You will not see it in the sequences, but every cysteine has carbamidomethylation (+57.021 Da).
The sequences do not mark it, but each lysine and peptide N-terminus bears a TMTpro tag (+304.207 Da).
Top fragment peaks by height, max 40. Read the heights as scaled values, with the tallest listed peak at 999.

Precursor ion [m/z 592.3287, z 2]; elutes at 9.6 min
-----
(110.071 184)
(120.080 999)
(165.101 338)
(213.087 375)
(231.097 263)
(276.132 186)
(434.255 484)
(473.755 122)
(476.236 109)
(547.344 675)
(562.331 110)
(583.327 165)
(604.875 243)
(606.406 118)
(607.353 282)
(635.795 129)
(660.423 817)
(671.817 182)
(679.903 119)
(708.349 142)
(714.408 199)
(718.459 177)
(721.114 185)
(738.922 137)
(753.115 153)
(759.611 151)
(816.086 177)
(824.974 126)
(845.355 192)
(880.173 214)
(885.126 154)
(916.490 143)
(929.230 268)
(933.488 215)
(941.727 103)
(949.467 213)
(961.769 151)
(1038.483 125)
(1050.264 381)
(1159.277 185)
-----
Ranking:
* ELIFQET: low
Neutral mass: 1182.643 Da
Identified fragments:
434.255 b1+ +E
547.344 b2+ +L
660.423 b3+ +I
231.097 y2-H2O+
583.327 prec-H2O++
120.080 immonium F

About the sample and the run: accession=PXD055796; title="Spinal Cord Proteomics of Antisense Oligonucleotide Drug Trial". The origin of the sample is Homo sapiens. Sample details: run type: fraction series; material: spinal cord tissue; extract: high-pH reversed-phase peptide fraction; fraction: 58. Protein digestion was performed with trypsin. The instrument in this experiment was Orbitrap Astral; ions were fragmented by HCD.